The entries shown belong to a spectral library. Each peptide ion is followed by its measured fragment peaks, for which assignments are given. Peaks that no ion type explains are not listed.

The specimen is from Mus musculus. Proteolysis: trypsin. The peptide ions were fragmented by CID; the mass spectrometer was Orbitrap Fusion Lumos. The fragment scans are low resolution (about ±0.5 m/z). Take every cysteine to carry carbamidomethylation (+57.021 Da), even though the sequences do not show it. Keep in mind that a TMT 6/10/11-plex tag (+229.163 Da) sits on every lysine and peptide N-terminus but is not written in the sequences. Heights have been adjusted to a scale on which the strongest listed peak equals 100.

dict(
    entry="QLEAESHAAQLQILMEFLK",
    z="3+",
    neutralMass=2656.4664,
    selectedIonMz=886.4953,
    peak_list=[(376.38,54,"y1"),(489.36,25,"y2"),(548.36,11,"b8²⁺"),(584.02,17,"b9²⁺"),(636.37,28,"y3"),(637.39,7,"y3+i"),(647.89,31,"b10²⁺"),(704.38,35,"b11²⁺"),(765.50,26,"y4"),(768.52,72,"b12²⁺"),(800.29,10,"b5"),(817.68,10,"y12²⁺"),(825.07,100,"b13²⁺"),(896.39,28,"y5"),(946.96,25,"b15²⁺"),(1009.51,32,"y6"),(1011.50,52,"b16²⁺"),(1024.70,9,"b7"),(1085.12,49,"b17²⁺"),(1095.61,9,"b8"),(1122.68,18,"y7"),(1250.58,15,"y8")]
)
How sure: 99%

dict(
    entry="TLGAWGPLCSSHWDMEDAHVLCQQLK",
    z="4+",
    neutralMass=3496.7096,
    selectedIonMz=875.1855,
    peak_list=[(376.28,32,"y1"),(489.37,26,"y2"),(617.42,23,"y3"),(745.35,35,"y4"),(746.29,12,"y4+i"),(827.46,58,"b20³⁺"),(899.44,27,"b14²⁺ or y13-H2O²⁺"),(905.44,35,"y5"),(918.49,39,"b22³⁺"),(965.14,18,"b15²⁺"),(1001.57,45,"y14²⁺"),(1003.92,59,"b24³⁺"),(1018.47,60,"y6"),(1019.43,19,"y6+i"),(1029.52,14,"b16²⁺"),(1086.73,52,"b17²⁺"),(1122.64,100,"b18²⁺"),(1157.11,17,"y17²⁺"),(1191.25,13,"b19²⁺"),(1240.81,14,"b20²⁺")]
)
How sure: 99%

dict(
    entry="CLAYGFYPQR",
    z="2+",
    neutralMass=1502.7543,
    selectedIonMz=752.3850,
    peak_list=[(286.22,2,"y2-NH3"),(362.18,14,"a1"),(382.20,4,"y3-H2O"),(383.26,24,"y3-NH3"),(390.20,48,"b1"),(391.20,2,"b1+i"),(400.17,17,"y3"),(475.24,12,"a2"),(503.30,38,"b2"),(504.35,3,"b2+i"),(546.24,12,"a3 or y4-NH3"),(563.27,15,"y4"),(564.42,3,"y4+i"),(574.23,59,"b3"),(709.33,7,"a4"),(710.30,8,"y5"),(711.35,2,"y5+i"),(737.22,28,"b4"),(738.21,7,"b4+i"),(743.47,51,"precursor-H2O²⁺"),(767.28,38,"y6"),(768.11,2,"y6+i"),(794.35,28,"b5"),(913.35,16,"y7-NH3 or a6"),(930.37,54,"y7"),(931.43,4,"y7+i"),(941.51,79,"b6"),(1001.59,65,"y8"),(1076.51,18,"a7"),(1104.55,100,"b7"),(1114.65,60,"y9"),(1301.60,3,"a9"),(1329.60,17,"b9"),(1330.71,2,"b9+i")]
)
How sure: 99%

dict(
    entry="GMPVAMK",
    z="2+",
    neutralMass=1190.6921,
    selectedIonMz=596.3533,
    peak_list=[(259.21,4,"a1"),(287.24,23,"b1"),(376.31,22,"y1"),(377.35,2,"y1+i"),(387.91,2,"y5²⁺"),(390.28,32,"a2"),(418.21,60,"b2"),(419.22,3,"b2+i"),(507.35,17,"y2"),(508.29,1,"y2+i"),(515.36,3,"b3"),(560.36,3,"y3-H2O"),(578.39,22,"y3"),(579.24,2,"y3+i"),(586.34,3,"a4"),(587.50,7,"precursor-H2O²⁺"),(614.31,18,"b4"),(615.19,2,"b4+i"),(685.36,14,"b5"),(686.36,1,"b5+i"),(774.46,100,"y5"),(775.60,9,"y5+i"),(816.32,9,"b6"),(817.29,1,"b6+i"),(905.48,7,"y6")]
)
How sure: 99%